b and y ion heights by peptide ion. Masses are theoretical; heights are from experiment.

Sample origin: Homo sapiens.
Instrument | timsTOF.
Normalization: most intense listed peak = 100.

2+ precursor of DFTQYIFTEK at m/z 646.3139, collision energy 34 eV
[
* 263.103 -> 17 b2
* 276.155 -> 27 y2
* 364.150 -> 28 b3
* 377.203 -> 48 y3
* 492.209 -> 26 b4
* 524.271 -> 100 y4
* 637.356 -> 24 y5
* 655.272 -> 24 b5
* 768.356 -> 14 b6
* 800.419 -> 74 y6
* 928.477 -> 28 y7
* 1029.525 -> 45 y8
]

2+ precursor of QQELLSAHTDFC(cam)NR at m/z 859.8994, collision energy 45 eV
[
* 386.167 -> 100 b3
* 499.251 -> 55 b4
* 596.261 -> 34 y4
* 612.335 -> 70 b5
* 699.367 -> 70 b6
* 711.288 -> 74 y5
* 812.336 -> 53 y6
* 907.463 -> 22 b8
* 949.394 -> 69 y7
* 1020.432 -> 67 y8
* 1107.464 -> 99 y9
* 1220.548 -> 29 y10
]

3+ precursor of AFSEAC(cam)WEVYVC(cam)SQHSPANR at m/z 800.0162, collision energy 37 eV
[
* 360.199 -> 56 y3
* 435.187 -> 32 b4
* 544.284 -> 27 y5
* 578.270 -> 82 y10++
* 666.255 -> 53 b6
* 709.336 -> 68 y12++
* 773.857 -> 48 y13++
* 852.334 -> 34 b7
* 866.897 -> 100 y14++
* 896.433 -> 9 y8
* 946.912 -> 49 y15++
* 982.431 -> 85 y16++
* 1056.464 -> 50 y9
* 1090.468 -> 39 y18++
* 1155.532 -> 38 y10
* 1318.596 -> 8 y11
* 1417.664 -> 8 y12
]

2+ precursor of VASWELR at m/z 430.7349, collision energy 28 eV
[
* 258.145 -> 59 b3
* 288.203 -> 28 y2
* 417.246 -> 78 y3
* 603.325 -> 60 y4
* 690.357 -> 71 y5
* 761.394 -> 100 y6
]

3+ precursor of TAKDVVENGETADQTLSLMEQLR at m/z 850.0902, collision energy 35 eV
[
* 416.262 -> 79 y3
* 515.282 -> 85 b5
* 545.304 -> 73 y4
* 614.351 -> 47 b6
* 676.345 -> 95 y5
* 743.393 -> 26 b7
* 789.429 -> 85 y6
* 876.461 -> 100 y7
* 989.545 -> 47 y8
* 1090.593 -> 74 y9
* 1404.715 -> 65 y12
]

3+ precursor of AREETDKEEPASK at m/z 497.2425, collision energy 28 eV
[
* 234.145 -> 13 y2
* 305.182 -> 9 y3
* 351.656 -> 12 b6++
* 357.188 -> 17 b3
* 394.711 -> 9 y7++
* 402.235 -> 42 y4
* 415.704 -> 14 b7++
* 452.225 -> 8 y8++
* 480.225 -> 34 b8++
* 486.231 -> 27 b4
* 502.748 -> 10 y9++
* 531.277 -> 17 y5
* 544.746 -> 34 b9++
* 587.278 -> 28 b5
* 593.273 -> 18 b10++
* 628.791 -> 33 b11++
* 631.791 -> 11 y11++
* 660.320 -> 48 y6
* 672.307 -> 22 b12++
* 702.305 -> 100 b6
* 788.415 -> 10 y7
* 830.400 -> 33 b7
* 903.442 -> 8 y8
* 959.443 -> 10 b8
* 1004.490 -> 8 y9
* 1088.485 -> 6 b9
]